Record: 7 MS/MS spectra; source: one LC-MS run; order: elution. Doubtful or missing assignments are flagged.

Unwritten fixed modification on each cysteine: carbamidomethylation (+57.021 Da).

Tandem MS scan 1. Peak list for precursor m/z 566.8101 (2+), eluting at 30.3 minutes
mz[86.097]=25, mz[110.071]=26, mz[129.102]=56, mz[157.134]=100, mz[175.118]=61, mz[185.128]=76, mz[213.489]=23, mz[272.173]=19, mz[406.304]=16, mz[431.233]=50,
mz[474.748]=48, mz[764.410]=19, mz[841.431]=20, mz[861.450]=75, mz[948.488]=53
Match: ALSPAQDFKR - strong, 90%
Elemental formula: C50H81N15O15
Calculated mass: 1131.6037 Da
Precursor mass error: +1.8 ppm
Share of listed intensity explained: 76%
What each peak is: 86.097 imm L/I, 157.134 a2, 175.118 y1, 185.128 b2, 431.233 y7^2, 474.748 y8^2, 764.410 y6, 861.450 y7, 948.488 y8

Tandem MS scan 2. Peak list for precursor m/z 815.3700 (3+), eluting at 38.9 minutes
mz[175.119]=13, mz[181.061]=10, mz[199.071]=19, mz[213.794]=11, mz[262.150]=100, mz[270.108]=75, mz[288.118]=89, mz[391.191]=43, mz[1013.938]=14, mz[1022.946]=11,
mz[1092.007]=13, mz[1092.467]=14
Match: [Acetyl]-SSAITGTQNEDRSEYTRDESR - weak, 60%
What each peak is: 175.119 y1, 199.071 b2-H2O, 262.150 y2, 270.108 b3-H2O, 288.118 b3, 391.191 y3, 1013.938 y17-NH3^2

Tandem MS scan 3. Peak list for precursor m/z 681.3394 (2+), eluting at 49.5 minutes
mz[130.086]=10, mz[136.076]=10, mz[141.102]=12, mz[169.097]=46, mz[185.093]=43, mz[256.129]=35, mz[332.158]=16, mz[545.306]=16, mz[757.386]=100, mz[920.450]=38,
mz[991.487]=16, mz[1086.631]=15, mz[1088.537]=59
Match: TTAPAYPDEGALR - strong, 90%
Elemental formula: C59H92N16O21
Calculated mass: 1360.6623 Da
Precursor mass error: +1.4 ppm
Share of listed intensity explained: 90%
What each peak is: 136.076 imm Y, 141.102 int AP-CO, 169.097 int AP, 185.093 b2-H2O, 256.129 b3-H2O, 545.306 y5, 757.386 y7, 920.450 y8, 991.487 y9, 1088.537 y10

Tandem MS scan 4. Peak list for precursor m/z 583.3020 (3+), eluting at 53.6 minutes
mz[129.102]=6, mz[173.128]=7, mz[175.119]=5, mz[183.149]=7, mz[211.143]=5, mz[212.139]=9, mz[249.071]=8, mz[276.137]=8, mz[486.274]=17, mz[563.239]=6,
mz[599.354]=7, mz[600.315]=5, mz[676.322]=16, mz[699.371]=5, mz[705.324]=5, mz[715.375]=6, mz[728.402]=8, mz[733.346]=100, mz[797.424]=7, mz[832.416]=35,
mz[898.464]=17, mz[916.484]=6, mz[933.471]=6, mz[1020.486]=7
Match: M[Oxidation]KPIIESTVGIRGTDD - very strong, 98%
Elemental formula: C73H126N20O27S
Calculated mass: 1746.8822 Da
Precursor mass error: +1.1 ppm
Share of listed intensity explained: 87%
What each peak is: 183.149 int PI-CO, 211.143 int PI, 212.139 b2-CH4SO, 249.071 y2, 276.137 b2, 486.274 b4, 563.239 y5, 599.354 b5, 676.322 y6, 728.402 b6, 733.346 y7, 797.424 b7-H2O, 832.416 y8, 898.464 b8-H2O, 916.484 b8, 933.471 y9, 1020.486 y10

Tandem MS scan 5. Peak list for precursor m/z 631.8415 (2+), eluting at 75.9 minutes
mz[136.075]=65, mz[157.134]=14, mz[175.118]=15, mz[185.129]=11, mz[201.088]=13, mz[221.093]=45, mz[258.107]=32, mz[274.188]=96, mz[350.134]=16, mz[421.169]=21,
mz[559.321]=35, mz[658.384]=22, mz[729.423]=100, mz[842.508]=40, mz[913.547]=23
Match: YGEAIAVGLDVR - very strong, 99%
Elemental formula: C56H91N15O18
Calculated mass: 1261.6667 Da
Precursor mass error: +1.4 ppm
Share of listed intensity explained: 100%
What each peak is: 136.075 imm Y, 157.134 int AI-CO, 175.118 y1, 185.129 int AI, 201.088 int EA, 221.093 b2, 258.107 int GEA, 274.188 y2, 350.134 b3, 421.169 b4, 559.321 y5, 658.384 y6, 729.423 y7, 842.508 y8, 913.547 y9

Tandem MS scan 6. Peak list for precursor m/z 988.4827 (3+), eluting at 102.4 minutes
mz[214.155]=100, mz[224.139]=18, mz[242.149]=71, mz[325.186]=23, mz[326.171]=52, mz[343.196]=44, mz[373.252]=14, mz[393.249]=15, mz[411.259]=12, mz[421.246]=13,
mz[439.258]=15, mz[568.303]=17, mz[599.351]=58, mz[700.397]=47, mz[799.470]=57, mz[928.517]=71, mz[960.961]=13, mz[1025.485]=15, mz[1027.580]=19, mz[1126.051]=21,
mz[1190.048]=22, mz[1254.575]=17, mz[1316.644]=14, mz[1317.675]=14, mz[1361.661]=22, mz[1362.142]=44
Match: QLTLEESLEFARDDECVEVTPEVVR - very strong, 99%
Elemental formula: C126H203N33O47S
Calculated mass: 2962.4230 Da
Precursor mass error: +1.1 ppm
Share of listed intensity explained: 86%
What each peak is: 214.155 a2, 224.139 b2-H2O, 242.149 b2, 325.186 b3-H2O, 326.171 b3-NH3, 343.196 b3, 373.252 y3, 439.258 b4-NH3, 568.303 b5-NH3, 599.351 y5, 700.397 y6, 799.470 y7, 928.517 y8, 960.961 y16^2, 1025.485 y17^2, 1027.580 y9, 1190.048 y20^2, 1254.575 y21^2, 1316.644 y11, 1361.661 y23^2

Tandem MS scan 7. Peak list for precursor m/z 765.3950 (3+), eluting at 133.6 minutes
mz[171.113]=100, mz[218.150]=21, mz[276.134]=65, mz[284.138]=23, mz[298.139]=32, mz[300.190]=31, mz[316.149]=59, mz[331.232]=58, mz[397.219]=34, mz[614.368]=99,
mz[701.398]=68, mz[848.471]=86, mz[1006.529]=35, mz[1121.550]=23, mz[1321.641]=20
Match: AVLDSLVFQEADGTFSPWLAK - strong, 90%
Elemental formula: C107H160N24O32
Calculated mass: 2293.1630 Da
Precursor mass error: +0.1 ppm
Share of listed intensity explained: 96%
What each peak is: 171.113 b2, 218.150 y2, 276.134 int FQ, 284.138 int PW, 298.139 int LDS-H2O, 300.190 int SLV, 316.149 int LDS, 331.232 y3, 614.368 y5, 701.398 y6, 848.471 y7, 1006.529 y9, 1121.550 y10, 1321.641 y12

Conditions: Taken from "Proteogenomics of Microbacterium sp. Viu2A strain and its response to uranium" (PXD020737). The sample under study is from Microbacterium sp. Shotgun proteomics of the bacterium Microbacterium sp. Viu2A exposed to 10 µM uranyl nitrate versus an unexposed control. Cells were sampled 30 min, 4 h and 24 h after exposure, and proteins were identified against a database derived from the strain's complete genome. Sample conditions: strain: Viu2A. Peptides were generated by digestion with trypsin. Mass spectrometer used: Q Exactive HF.